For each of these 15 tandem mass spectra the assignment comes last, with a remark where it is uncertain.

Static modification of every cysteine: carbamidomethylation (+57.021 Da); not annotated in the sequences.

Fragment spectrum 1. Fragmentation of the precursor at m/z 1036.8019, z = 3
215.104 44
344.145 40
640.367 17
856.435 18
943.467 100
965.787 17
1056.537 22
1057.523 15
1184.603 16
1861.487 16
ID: VDEFPLCGHM(+15.99)VSDEYEQLSSEALEAAR(+10.01)
Confidence: probable
PTMs: oxidation on M10 and a heavy SILAC label on R27; Molecular formula: C125[13C]6H200N30[15N]4O49S2; Intensity explained: 84%; Order not shown by the fragments: V1-D2, F4-E16, S20-E21, A22-R27
Explained peaks: 215.104 (b2); 344.145 (b3); 640.367 (y6); 856.435 (y8); 943.467 (y9); 1056.537 (y10); 1184.603 (y11)

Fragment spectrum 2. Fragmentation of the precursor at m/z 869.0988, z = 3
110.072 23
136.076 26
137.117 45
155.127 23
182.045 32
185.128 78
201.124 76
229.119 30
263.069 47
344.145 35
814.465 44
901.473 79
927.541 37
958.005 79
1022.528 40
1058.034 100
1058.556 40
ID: VEDM(+15.99)AELTCLNEASVLHNLK(+8.01)ER(+10.01)
Confidence: probable
PTMs: oxidation on M4, a heavy SILAC label on K20 and a heavy SILAC label on R22; Molecular formula: C95[13C]12H179N25[15N]6O39S2; Intensity explained: 80%; Order not shown by the fragments: V1-E2, T8-V15, H17-E21
Explained peaks: 110.072 (Imm-H); 185.128 (y1); 201.124 (a2); 229.119 (b2); 263.069 (int(DM(+15.99))); 344.145 (b3); 814.465 (y6); 901.473 (y15²⁺); 927.541 (y7); 958.005 (y16²⁺); 1022.528 (y17²⁺); 1058.034 (y18²⁺)

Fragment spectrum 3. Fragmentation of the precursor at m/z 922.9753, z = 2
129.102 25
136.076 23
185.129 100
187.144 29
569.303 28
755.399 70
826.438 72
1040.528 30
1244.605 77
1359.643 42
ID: IATSLDGFDVASVQQQR(+10.01)
Confidence: probable
PTMs: a heavy SILAC label on R17; Molecular formula: C72[13C]6H127N19[15N]4O28; Intensity explained: 84%; Order not shown by the fragments: I1-A2, T3-L5, G7-F8, D9-V10, S12-V13, Q14-R17
Explained peaks: 185.129 (b2); 569.303 (y4); 755.399 (y6); 826.438 (y7); 1040.528 (y9); 1244.605 (y11); 1359.643 (y12)

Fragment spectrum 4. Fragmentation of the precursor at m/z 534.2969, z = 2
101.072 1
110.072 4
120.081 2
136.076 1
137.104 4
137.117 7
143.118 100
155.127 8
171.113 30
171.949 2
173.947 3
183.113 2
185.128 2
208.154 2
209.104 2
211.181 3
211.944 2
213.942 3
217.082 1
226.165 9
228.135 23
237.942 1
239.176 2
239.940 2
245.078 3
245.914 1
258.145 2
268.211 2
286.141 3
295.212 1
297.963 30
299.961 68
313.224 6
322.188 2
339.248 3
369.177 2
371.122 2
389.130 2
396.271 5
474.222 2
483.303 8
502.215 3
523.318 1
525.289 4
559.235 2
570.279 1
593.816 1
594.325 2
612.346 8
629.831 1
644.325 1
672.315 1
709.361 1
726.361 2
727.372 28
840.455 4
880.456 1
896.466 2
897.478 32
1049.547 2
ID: GLGLDESGLAK(+8.01)
Confidence: confident
PTMs: a heavy SILAC label on K11; Molecular formula: C39[13C]6H78N10[15N]2O17; Intensity explained: 63%; Order not shown by the fragments: G1-L2
Explained peaks: 137.117 (y1-H2O); 143.118 (a2); 155.127 (y1); 171.113 (b2); 185.128 (int(LA)); 208.154 (y2-H2O); 217.082 (int(ES)); 226.165 (y2); 228.135 (b3); 245.078 (int(DE)); 258.145 (int(SGL)); 286.141 (int(GLD)); 339.248 (y3); 389.130 (int(DESG)); 396.271 (y4); 483.303 (y5); 525.289 (parent-H2O²⁺); 612.346 (y6); 644.325 (a7); 672.315 (b7); 709.361 (y7-H2O); 727.372 (y7); 840.455 (y8); 880.456 (y9-NH3); 897.478 (y9)

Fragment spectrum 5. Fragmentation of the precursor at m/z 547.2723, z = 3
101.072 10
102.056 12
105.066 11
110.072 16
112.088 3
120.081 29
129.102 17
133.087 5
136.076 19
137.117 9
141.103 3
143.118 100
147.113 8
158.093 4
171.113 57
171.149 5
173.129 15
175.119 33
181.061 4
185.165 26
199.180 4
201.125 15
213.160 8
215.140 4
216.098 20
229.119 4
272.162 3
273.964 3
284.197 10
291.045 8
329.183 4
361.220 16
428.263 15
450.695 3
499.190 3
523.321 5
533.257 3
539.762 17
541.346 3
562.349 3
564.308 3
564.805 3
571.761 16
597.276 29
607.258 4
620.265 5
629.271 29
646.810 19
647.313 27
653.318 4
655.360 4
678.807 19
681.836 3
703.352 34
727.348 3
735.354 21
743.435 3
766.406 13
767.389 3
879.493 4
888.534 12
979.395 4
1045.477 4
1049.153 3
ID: AVLVDLEP(+15.99)GTMDSVR and a sodium ion in place of a proton (+21.982 Da), position not fixed by the fragments
Confidence: possible
Runners-up: AVLVDLEPGTM(+15.99)DSVR with a sodium ion in place of a proton (+21.982 Da); the site is not settled [possible]
The peaks do not settle the modification site.
Explained peaks (first sequence): 102.056 (Imm-E); 112.088 (Imm-R-NH3); 143.118 (a2); 158.093 (y1-NH3); 171.113 (b2); 175.119 (y1); 284.197 (b3); 361.220 (y3); 450.695 (y8²⁺); 571.761 (y10²⁺); 620.265 (y11-H2O²⁺); 629.271 (y5); 678.807 (y12²⁺); 735.354 (y13²⁺)

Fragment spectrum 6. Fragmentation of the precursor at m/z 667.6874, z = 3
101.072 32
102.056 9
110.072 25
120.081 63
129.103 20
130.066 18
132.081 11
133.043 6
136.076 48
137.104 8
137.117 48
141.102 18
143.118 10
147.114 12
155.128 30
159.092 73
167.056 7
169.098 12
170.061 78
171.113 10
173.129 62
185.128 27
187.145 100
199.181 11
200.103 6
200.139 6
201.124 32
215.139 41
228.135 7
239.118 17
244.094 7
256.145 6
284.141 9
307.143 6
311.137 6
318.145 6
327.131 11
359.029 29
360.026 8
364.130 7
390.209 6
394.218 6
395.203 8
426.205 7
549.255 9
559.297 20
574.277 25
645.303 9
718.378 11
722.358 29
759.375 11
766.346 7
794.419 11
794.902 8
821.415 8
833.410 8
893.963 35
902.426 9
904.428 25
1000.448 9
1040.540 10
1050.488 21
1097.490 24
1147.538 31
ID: TIAQDYGVLK(+8.01)ADEGISFR(+10.01)
Confidence: likely
Explained peaks: 101.072 (Imm-Q); 102.056 (Imm-E); 120.081 (Imm-F); 136.076 (Imm-Y); 185.128 (y1); 187.145 (a2); 215.139 (b2); 718.378 (y6); 794.419 (y14²⁺); 833.410 (y7); 893.963 (y16²⁺); 904.428 (y8); 1040.540 (y9)

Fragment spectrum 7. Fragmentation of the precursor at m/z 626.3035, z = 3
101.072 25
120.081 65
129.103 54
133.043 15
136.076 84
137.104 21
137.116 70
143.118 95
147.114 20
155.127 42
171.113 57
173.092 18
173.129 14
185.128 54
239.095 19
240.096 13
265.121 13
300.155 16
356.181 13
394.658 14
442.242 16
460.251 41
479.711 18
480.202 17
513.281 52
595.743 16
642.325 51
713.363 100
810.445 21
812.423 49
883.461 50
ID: AVCM(+15.99)LSNTTAVAEAWAR(+10.01)
Confidence: confident
PTMs: oxidation on M4 and a heavy SILAC label on R17; Molecular formula: C72[13C]6H127N19[15N]4O26S2; Intensity explained: 50%; Order not shown by the fragments: A1-V2, C3-T9, W15-A16
Explained peaks: 133.043 (Imm-C(cam)); 143.118 (a2); 171.113 (b2); 173.092 (int(TA)); 185.128 (y1); 300.155 (int(VAE)); 442.242 (y3); 513.281 (y4); 642.325 (y5); 713.363 (y6); 812.423 (y7); 883.461 (y8)

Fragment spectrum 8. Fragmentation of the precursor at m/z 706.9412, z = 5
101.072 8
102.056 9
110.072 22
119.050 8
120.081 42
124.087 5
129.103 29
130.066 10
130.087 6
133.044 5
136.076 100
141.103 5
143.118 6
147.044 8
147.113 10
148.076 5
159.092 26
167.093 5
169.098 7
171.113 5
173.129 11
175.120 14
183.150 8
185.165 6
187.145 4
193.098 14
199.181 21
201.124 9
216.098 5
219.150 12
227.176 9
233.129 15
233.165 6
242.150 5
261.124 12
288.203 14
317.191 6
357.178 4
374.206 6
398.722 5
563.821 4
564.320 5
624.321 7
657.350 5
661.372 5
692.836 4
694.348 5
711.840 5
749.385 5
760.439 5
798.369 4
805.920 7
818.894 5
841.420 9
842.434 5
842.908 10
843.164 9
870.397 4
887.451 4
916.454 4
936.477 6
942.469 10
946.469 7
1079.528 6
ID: unidentified

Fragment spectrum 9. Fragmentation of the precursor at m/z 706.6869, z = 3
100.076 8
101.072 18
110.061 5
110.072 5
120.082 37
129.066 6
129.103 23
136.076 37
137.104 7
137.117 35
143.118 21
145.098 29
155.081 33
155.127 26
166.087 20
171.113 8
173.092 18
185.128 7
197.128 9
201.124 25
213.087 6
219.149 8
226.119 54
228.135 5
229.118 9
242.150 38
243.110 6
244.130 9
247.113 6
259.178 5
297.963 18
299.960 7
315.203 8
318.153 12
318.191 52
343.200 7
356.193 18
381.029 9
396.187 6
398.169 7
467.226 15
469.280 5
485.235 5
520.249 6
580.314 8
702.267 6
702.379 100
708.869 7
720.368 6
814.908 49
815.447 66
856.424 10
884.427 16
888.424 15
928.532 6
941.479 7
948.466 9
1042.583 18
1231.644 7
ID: ATAVM(+15.99)PDGQFK(+8.01)DISLSDYK(+8.01)
Confidence: confident
PTMs: oxidation on M5, a heavy SILAC label on K11 and a heavy SILAC label on K19; Molecular formula: C80[13C]12H144N18[15N]4O32S; Intensity explained: 60%; Order not shown by the fragments: A1-T2, P6-D7, G8-Q9, F10-K11, D12-I13, S14-L15, S16-D17
Explained peaks: 101.072 (Imm-Q); 120.082 (Imm-F); 136.076 (Imm-Y); 137.117 (y1-H2O); 143.118 (int(AV-CO)); 145.098 (a2); 155.081 (b2-H2O); 155.127 (y1); 171.113 (int(AV)); 173.092 (b2); 201.124 (int(IS)); 213.087 (int(PD)); 226.119 (b3-H2O); 229.118 (int(DI)); 244.130 (b3); 247.113 (int(VM(+15.99))); 315.203 (a4); 318.191 (y2); 343.200 (b4); 398.169 (int(PDGQ)); 520.249 (y4); 708.869 (y12²⁺); 720.368 (y6); 814.908 (y14²⁺); 815.447 (y7-H2O); 856.424 (y15-CH4SO²⁺); 888.424 (y15²⁺); 948.466 (y8); 1231.644 (y10)

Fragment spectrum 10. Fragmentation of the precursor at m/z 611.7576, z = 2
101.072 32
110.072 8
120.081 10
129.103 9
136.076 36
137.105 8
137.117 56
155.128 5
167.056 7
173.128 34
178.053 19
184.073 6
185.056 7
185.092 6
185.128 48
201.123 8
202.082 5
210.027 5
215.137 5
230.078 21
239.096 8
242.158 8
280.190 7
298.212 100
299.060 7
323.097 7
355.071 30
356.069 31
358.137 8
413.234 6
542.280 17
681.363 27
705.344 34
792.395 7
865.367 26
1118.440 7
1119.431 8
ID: NDQCYEDIR(+10.01)
Confidence: confident
PTMs: a heavy SILAC label on R9; Molecular formula: C42[13C]6H73N11[15N]4O20S; Intensity explained: 49%; Order not shown by the fragments: N1-D2
Explained peaks: 101.072 (Imm-Q); 136.076 (Imm-Y); 185.128 (y1); 202.082 (a2); 230.078 (b2); 298.212 (y2); 358.137 (b3); 413.234 (y3); 542.280 (y4); 705.344 (y5); 865.367 (y6)

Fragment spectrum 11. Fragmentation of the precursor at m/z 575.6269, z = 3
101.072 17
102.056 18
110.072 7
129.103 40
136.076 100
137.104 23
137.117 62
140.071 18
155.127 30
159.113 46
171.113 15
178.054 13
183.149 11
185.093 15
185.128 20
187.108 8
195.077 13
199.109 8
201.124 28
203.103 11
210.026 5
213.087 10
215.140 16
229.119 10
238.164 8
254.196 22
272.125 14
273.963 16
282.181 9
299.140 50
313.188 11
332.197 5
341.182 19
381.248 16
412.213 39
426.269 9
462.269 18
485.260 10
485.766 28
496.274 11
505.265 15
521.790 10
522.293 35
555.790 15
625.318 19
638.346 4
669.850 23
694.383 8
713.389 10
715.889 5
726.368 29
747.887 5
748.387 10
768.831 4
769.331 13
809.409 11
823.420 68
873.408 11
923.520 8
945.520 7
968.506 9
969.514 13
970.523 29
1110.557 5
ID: ETGVDLTK(+8.01)DNM(+15.99)ALQR(+10.01)
Confidence: probable
PTMs: a heavy SILAC label on K8, oxidation on M11 and a heavy SILAC label on R15; Molecular formula: C57[13C]12H119N15[15N]6O27S; Intensity explained: 17%; Order not shown by the fragments: E1-T2, G3-V4, D5-L6, D9-A12
Explained peaks: 101.072 (Imm-Q); 102.056 (a1); 185.128 (y1); 203.103 (a2); 213.087 (b2-H2O); 313.188 (y2); 426.269 (y3); 505.265 (y8²⁺); 555.790 (y9²⁺); 669.850 (y11²⁺); 694.383 (y6-CH4SO); 715.889 (y13-CH4SO²⁺); 747.887 (y13²⁺); 809.409 (y7-CH4SO); 873.408 (y7); 945.520 (y8-CH4SO); 1110.557 (y9)

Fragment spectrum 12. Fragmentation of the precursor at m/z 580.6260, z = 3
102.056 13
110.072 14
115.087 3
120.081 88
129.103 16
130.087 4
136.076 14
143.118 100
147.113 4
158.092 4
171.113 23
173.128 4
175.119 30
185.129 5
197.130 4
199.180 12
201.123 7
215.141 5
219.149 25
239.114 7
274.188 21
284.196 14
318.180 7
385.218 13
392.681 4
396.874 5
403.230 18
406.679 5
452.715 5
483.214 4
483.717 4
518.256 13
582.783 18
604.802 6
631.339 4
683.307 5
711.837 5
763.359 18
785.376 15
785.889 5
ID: AVFVDLEPTVIDEVR with a potassium ion in place of a proton (+37.956 Da); the site is not settled
Confidence: probable
Explained peaks: 102.056 (Imm-E); 120.081 (Imm-F); 143.118 (a2); 158.092 (y1-NH3); 171.113 (b2); 173.128 (int(TV-CO)); 175.119 (y1); 201.123 (int(TV)); 274.188 (y2); 318.180 (b3); 385.218 (y3-H2O); 403.230 (y3); 518.256 (y4); 604.802 (y10²⁺); 631.339 (y5); 711.837 (y12²⁺); 785.376 (y13²⁺)

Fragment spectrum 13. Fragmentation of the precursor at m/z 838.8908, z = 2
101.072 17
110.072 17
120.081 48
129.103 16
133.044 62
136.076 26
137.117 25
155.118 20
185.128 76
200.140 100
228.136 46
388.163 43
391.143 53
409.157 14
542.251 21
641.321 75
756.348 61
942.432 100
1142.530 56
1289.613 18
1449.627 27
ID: NICFTVWDVGGQDR(+10.01)
Confidence: confident
PTMs: a heavy SILAC label on R14; Molecular formula: C66[13C]6H107N17[15N]4O23S; Intensity explained: 81%; Order not shown by the fragments: N1-I2, T5-V6, G10-D13
Explained peaks: 101.072 (Imm-Q); 120.081 (Imm-F); 133.044 (Imm-C(cam)); 185.128 (y1); 200.140 (a2); 228.136 (b2); 388.163 (b3); 542.251 (y5); 641.321 (y6); 756.348 (y7); 942.432 (y8); 1142.530 (y10); 1289.613 (y11); 1449.627 (y12)

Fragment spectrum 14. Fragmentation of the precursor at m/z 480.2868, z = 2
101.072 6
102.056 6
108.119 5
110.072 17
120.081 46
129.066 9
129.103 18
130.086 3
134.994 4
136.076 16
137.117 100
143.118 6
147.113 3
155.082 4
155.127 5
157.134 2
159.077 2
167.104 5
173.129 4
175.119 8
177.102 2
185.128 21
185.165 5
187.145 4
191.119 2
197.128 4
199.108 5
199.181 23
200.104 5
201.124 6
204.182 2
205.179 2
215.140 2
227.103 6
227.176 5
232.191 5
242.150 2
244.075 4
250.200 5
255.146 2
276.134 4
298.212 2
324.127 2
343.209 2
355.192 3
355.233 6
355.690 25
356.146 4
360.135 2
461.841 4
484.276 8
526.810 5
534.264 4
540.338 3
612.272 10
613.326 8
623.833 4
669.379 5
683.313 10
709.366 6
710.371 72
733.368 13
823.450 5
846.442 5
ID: K(+8.01)LPEELGR(+10.01)
Confidence: confident
PTMs: a heavy SILAC label on K1 and a heavy SILAC label on R8; Molecular formula: C29[13C]12H72N6[15N]6O13; Intensity explained: 27%; Order not shown by the fragments: P3-E4
Explained peaks: 102.056 (Imm-E); 185.128 (y1); 232.191 (b2-H2O); 242.150 (y2); 250.200 (b2); 355.233 (y3); 355.690 (y6²⁺); 356.146 (int(PEE)); 484.276 (y4); 710.371 (y6); 823.450 (y7)

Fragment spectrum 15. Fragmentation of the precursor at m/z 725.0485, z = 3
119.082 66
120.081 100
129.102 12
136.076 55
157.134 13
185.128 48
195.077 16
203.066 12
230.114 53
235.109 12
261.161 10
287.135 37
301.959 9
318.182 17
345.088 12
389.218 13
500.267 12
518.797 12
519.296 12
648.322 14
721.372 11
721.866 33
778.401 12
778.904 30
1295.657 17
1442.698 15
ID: TQGFLALFSGDTGEIK(+8.01)SEVR(+10.01)
Confidence: probable
PTMs: a heavy SILAC label on K16 and a heavy SILAC label on R20; Molecular formula: C83[13C]12H151N19[15N]6O32; Intensity explained: 64%; Order not shown by the fragments: T1-Q2, F4-A6, S9-D11, T12-K16, S17-V19
Explained peaks: 120.081 (Imm-F); 185.128 (y1); 230.114 (b2); 235.109 (int(FS)); 261.161 (int(FL)); 287.135 (b3); 318.182 (int(GFL)); 389.218 (int(GFLA)); 500.267 (y4); 518.797 (y9²⁺); 519.296 (y9²⁺ 13C); 648.322 (y12²⁺); 721.866 (y13²⁺); 778.401 (y14²⁺); 1295.657 (y12); 1442.698 (y13)

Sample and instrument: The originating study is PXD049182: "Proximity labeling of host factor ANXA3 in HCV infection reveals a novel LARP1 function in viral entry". Experimental condition: organism: Homo sapiens; hepatitis C virus; strain: Huh7.5; material: cell lysate streptavidin pull-down; extract: biotinylated proteins, streptavidin enrichment, in-gel trypsin digest. Protease used: trypsin. Mass spectrometer Q Exactive, fragmentation HCD.